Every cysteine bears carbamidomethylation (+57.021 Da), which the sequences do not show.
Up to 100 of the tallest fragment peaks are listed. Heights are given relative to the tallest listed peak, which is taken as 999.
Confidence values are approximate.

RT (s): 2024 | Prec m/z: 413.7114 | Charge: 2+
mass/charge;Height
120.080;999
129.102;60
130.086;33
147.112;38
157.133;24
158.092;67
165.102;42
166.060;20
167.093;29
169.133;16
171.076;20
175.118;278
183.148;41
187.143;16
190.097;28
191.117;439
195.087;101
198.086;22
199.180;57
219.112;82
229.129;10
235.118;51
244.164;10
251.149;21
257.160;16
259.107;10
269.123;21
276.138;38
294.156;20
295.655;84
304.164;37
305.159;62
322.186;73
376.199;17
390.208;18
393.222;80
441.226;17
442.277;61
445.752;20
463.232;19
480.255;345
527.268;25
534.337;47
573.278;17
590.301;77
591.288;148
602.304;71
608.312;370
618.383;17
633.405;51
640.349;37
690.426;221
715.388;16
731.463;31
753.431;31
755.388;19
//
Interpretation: AFQSAFR, probability 99%
Modifications: none
Theoretical neutral mass: 825.4133 Da
Error: -6.2 ppm
Explained intensity: 68%
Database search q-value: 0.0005
Species: Mus musculus
Marked peaks: 120.080 (immonium F) | 158.092 (y1-NH3) | 175.118 (y1) | 191.117 (a2) | 219.112 (b2) | 295.655 (y5-H2O(2+)) | 305.159 (y2-NH3) | 322.186 (y2) | 376.199 (y3-NH3) | 393.222 (y3) | 463.232 (y4-NH3) | 480.255 (y4) | 590.301 (y5-H2O) | 591.288 (y5-NH3) | 608.312 (y5)
Probably co-isolated: HGVFLVR (2+), giving 195.087 (b2) | 294.156 (b3) | 441.226 (b4) | 534.337 (y4) | 633.405 (y5) | 690.426 (y6)

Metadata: The sample material stems from Mus musculus. Sample details: material: male germ cells; fraction: fraction 5. The proteins underwent trypsin digestion. The spectra come from Q Exactive HF, and fragmentation was by HCD.